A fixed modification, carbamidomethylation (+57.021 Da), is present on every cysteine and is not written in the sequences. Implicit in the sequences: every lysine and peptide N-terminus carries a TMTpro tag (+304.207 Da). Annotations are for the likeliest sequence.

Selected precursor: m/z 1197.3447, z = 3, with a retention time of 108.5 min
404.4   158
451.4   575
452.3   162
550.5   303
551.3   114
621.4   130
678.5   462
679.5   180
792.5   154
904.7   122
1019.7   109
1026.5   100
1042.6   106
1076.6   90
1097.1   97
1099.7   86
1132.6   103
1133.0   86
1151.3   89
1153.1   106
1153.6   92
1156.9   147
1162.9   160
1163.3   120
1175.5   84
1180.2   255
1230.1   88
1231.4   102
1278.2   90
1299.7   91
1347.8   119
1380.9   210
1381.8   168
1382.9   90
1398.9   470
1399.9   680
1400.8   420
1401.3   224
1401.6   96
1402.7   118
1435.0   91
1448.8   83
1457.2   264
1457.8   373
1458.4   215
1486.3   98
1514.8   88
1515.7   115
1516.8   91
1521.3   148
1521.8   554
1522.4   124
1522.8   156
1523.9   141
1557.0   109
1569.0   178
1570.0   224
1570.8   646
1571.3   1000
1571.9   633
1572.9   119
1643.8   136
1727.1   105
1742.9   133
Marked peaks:
m/z 451.4: y1 +K
m/z 550.5: y2 +V
m/z 621.4: y3 +A
m/z 678.5: y4 +G
m/z 904.7: y6 +LL
m/z 1019.7: y7 +D
m/z 1347.8: y10 +NTL
m/z 1435.0: y11 +S
m/z 1521.8: y12 +S
m/z 1097.1: y20++
m/z 404.4: b1 +V
m/z 1042.6: b7
m/z 1099.7: b8 +G
m/z 1398.9: b11 +VTV
m/z 1569.0: b13 +GL
m/z 1727.1: b15 +GT
m/z 1570.8: b30++
m/z 1380.9: b11-H2O
m/z 452.3: y1 iso1
m/z 551.3: y2 iso1
m/z 679.5: y4 iso1
m/z 1381.8: b11-H2O iso1
Candidate peptides:
* VPELLDAGVTVGLGTDGAVSSNTLDLLGAVK	0.99
Modified residues: only the fixed ones
Elemental formula: C146[13C]14H271N35[15N]4O52
Monoisotopic mass: 3589.0111 Da
Error: +0.3 ppm
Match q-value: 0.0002
Source protein: S-adenosylhomocysteine deaminase, Methylthioadenosine deaminase (KY5_1475, A0A291Q4R5)
Protein's organism: Streptomyces formicae
Neutral mass: 3589.012 Da

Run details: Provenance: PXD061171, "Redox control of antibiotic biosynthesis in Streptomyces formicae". Organism of origin: Streptomyces formicae. The sample: material: whole-cell biomass; medium: SFM agar; time: 5 days growth. The peptides come from proteins digested with trypsin. Mass spectrometer: Orbitrap Eclipse. Fragmentation method: CID. Fragment masses are of low resolution, good to about 0.5 m/z.